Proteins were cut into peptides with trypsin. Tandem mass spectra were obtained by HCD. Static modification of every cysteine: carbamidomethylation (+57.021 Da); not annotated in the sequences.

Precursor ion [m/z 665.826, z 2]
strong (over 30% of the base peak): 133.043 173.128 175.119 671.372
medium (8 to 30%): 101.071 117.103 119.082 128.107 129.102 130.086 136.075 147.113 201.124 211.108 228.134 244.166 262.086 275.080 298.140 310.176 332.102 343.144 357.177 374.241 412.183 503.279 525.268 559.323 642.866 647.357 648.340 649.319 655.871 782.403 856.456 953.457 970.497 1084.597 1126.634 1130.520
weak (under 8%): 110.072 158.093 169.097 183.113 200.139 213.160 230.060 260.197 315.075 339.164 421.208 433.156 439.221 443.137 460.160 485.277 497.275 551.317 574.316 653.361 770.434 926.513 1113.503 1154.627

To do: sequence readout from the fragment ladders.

Precursor neutral mass is 1329.637 Da (m/z 665.826, charge state 2+).

y ladder as read from the C-terminus, with water plus a proton (19.018) as the base:
y1 147.113: +128.095 = K
y2 260.197: +113.084 = L/I
y3 374.241: +114.044 = N
y4 503.279: +129.038 = E
y5 574.316: +71.037 = A
y6 671.372: +97.056 = P
y8 856.456: +185.084 = possibly A + N, or G + Q
y9 970.497: +114.041 = N
y10 1130.520: +160.023 = C(+57.02)
Step from the final y ion to the whole peptide (MH+): 200.12 = possibly L/I + S, or T + V

From these steps alone: <gap 200.12>CN<gap 185.084>PAENLK. L = Leu or Ile.

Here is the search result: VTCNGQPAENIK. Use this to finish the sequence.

VT weighs 200.116, for the gap of 200.12.
GQ weighs 185.080, for the gap of 185.084.
The peptide's calculated mass is 1329.635 Da.

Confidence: very strong
Ion assignments:
- y1, 147.113
- y2, 260.197
- y3, 374.241
- y4, 503.279
- y5, 574.316
- y6, 671.372
- y8, 856.456
- y9, 970.497
- y10, 1130.520
- b2, 201.124
- y1-H2O, 129.102
- y1-NH3, 130.086
- y4-H2O, 485.277
- y6-H2O, 653.361
- y7-NH3, 782.403
- y10-NH3, 1113.503
- b2-H2O, 183.113
- b3-H2O, 343.144
- a2, 173.128
- internal-PAE, 298.140
- internal-CNG, 332.102
- internal-ENI-H2O, 339.164
- internal-ENI, 357.177
- internal-PAEN, 412.183
- internal-CNGQ, 460.160
- internal-PAENI, 525.268
- Q immonium, 101.071
- C(cam) immonium, 133.043